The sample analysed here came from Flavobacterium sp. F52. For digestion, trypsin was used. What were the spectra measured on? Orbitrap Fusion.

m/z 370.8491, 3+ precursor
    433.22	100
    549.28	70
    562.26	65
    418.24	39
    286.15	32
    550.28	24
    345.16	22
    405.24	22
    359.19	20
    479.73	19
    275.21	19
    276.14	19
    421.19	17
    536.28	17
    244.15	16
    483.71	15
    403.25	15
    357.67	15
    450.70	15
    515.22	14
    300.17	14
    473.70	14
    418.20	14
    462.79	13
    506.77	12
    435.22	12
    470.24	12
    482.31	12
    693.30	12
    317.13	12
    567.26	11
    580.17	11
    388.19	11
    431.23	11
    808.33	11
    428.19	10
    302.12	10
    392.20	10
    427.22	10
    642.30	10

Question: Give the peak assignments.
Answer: y3 +DRK at 418.24, y4 +M at 549.28, b2 +RE at 286.15, b3 +F at 433.22, b4 +E at 562.26, b5 +M at 693.30, b6 +D at 808.33

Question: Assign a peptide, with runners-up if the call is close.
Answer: REFEMDRK (high)

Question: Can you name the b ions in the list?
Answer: b2, b3, b4, b5 and b6.

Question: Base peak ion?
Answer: m/z 433.22 is labelled b3, which refers to the first 3 residues (REF), charge 1+.